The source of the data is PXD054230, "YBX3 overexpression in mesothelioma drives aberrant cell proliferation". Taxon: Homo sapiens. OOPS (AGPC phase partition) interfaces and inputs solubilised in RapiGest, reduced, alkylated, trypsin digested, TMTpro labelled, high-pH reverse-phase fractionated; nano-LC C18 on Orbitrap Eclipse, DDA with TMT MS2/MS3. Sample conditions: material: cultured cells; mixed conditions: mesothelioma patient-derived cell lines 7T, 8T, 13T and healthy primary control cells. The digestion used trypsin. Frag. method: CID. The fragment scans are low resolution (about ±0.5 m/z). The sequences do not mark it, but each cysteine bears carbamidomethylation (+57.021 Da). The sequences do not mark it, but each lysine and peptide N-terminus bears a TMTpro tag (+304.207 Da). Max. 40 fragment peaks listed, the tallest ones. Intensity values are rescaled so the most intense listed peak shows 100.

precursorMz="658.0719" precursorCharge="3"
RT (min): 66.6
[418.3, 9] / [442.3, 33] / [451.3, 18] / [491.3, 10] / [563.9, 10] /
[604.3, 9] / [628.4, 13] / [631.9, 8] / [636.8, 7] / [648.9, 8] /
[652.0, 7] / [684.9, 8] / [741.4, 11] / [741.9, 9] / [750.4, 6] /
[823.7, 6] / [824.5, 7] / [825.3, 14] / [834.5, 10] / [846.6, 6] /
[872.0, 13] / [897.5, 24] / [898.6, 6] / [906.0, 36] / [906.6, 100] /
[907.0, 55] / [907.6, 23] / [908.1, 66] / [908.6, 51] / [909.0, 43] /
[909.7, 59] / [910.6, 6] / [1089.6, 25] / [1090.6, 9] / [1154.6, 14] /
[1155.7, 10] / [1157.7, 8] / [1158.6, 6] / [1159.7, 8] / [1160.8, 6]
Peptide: WLIEQDKK 90%
Mods: only the fixed ones | Formula: C73[13C]21H153N15[15N]6O23 | Cleavages seen: 6 of 7 | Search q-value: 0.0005 | Measured neutral mass: 1971.194 Da
Matched peaks:
442.3,y_2(2+)
1089.6,b_6
451.3,y_1
628.4,y_5(2+)
741.4,y_7(2+)
491.3,b_1
563.9,y_4(2+)
604.3,b_2
1090.6,b_6 M+1
684.9,y_6(2+)
652.0,p-H2O(3+)
846.6,b_4